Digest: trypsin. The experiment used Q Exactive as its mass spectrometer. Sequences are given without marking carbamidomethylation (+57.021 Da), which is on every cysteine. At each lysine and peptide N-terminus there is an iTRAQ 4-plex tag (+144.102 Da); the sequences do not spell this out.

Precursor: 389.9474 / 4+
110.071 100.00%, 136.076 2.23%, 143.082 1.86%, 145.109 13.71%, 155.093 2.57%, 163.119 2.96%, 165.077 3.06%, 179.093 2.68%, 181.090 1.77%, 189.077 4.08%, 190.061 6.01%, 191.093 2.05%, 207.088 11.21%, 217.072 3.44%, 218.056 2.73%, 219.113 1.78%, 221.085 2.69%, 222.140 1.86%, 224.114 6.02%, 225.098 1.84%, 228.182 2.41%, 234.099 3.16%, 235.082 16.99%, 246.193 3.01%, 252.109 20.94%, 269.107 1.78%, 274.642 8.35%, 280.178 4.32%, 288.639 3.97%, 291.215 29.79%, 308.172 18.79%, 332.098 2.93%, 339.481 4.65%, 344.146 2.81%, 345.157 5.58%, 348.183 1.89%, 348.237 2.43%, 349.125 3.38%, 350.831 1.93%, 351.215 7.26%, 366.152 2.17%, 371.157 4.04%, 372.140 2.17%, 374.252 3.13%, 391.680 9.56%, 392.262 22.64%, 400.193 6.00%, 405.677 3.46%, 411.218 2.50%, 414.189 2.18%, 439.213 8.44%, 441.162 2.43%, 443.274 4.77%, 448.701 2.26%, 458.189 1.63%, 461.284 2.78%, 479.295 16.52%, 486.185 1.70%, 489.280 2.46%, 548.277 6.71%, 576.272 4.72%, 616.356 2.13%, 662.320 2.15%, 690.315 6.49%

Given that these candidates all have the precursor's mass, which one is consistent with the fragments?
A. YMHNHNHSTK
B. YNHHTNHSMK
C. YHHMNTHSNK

Option A, YMHNHNHSTK. b and y ions matched: 10 for A, 2 for B and 3 for C.

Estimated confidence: 0.99
Interpreted peaks: y1 = 291.215, y2 = 392.262, y3 = 479.295, y4 = 616.356, b1 = 308.172, b2 = 439.213, b3 = 576.272, b3++ = 288.639, b4 = 690.315, b5++ = 414.189, y2-H2O = 374.252, y3-H2O = 461.284, b5-NH3++ = 405.677, a1 = 280.178, a2 = 411.218, a3 = 548.277, a4 = 662.320, internal HS-H2O = 207.088, internal HN-CO = 224.114, internal HS = 225.098, internal HN = 252.109, internal MH = 269.107, internal NHN = 366.152, Imm-H = 110.071, Imm-Y = 136.076, intact tag = 145.109